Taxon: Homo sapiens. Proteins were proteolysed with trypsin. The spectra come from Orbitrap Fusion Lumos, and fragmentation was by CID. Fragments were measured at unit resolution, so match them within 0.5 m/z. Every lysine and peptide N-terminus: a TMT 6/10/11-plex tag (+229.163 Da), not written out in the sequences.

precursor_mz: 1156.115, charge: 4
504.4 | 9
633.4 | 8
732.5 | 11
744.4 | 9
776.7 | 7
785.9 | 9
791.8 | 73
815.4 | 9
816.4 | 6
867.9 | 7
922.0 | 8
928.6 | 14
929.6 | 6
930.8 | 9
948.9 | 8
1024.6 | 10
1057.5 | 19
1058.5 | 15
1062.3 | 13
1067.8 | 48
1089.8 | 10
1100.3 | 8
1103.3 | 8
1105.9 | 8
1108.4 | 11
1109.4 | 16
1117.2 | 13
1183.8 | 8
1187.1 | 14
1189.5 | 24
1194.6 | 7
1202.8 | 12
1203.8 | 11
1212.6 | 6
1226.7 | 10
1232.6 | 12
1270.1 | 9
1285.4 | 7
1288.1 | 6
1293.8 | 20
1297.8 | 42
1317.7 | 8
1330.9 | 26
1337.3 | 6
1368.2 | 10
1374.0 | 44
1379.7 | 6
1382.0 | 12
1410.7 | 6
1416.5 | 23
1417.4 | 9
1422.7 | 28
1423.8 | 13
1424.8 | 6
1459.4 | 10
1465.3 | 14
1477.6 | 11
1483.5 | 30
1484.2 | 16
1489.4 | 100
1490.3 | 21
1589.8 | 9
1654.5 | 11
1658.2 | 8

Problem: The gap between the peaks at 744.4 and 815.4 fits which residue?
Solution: Gap 71.0: alanine (A), residue mass 71.0.

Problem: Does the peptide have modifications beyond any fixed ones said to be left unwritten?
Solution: Nope.

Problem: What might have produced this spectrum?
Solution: EQQEAIEHIDEVQNEIDRLNEQASEEILKVEQK
Est. probability: 0.99
Next best: none close

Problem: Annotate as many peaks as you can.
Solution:
504.4: y2
633.4: y3
732.5: y4
744.4: b4
776.7: b11^2
791.8: y16^3
815.4: b5
816.4: b5+i
928.6: b6
929.6: b6+i
930.8: y12^2
948.9: y20^3
1024.6: y22^3
1057.5: b7
1058.5: b7+i
1089.8: y5
1105.9: y24^3
1187.1: y16^2
1194.6: b8
1202.8: y6
1382.0: b21^2
1422.7: b10
1423.8: b10+i
1658.2: y24^2

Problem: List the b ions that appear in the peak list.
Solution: b4, b5, b6, b7, b8, b10, b11 and b21.